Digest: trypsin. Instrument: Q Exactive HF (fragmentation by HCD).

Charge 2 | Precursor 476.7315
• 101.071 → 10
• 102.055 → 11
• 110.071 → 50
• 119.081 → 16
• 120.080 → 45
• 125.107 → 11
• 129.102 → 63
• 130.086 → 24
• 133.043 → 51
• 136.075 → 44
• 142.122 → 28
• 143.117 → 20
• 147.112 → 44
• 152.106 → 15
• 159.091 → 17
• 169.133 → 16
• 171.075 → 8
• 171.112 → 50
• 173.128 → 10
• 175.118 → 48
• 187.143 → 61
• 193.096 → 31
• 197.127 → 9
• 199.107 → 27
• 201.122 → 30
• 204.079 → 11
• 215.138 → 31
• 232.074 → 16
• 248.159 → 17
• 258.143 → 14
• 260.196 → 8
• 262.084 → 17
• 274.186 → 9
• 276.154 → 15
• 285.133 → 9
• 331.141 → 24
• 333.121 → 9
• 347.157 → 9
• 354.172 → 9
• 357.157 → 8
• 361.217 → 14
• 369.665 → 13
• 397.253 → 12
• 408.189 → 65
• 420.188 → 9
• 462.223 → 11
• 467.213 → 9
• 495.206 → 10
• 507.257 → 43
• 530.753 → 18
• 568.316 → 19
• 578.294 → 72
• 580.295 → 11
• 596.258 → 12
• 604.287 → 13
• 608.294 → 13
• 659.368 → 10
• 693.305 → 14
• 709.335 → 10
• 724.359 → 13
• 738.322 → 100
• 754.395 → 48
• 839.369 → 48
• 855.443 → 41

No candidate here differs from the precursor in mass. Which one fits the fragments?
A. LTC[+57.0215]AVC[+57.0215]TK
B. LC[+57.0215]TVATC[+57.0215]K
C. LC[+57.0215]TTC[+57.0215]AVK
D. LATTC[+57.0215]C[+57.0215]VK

Which one? A, LTC[+57.0215]AVC[+57.0215]TK. Matches (b and y ions) = 10 for A, 5 for B, 4 for C and 3 for D.

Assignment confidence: 0.99
Fragment ions: 738.322: y6, 578.294: y5, 408.189: y3, 129.102: y1-H2O, 187.143: a2, 133.043: imm C(cam), 839.369: y7, 147.112: y1, 507.257: y4, 215.138: b2, 130.086: y1-NH3, 331.141: int(C[+57.0215]AV), 248.159: y2, 369.665: y6²⁺, 420.188: y7²⁺, 333.121: int(TC[+57.0215]A), 197.127: b2-H2O, 357.157: b3-H2O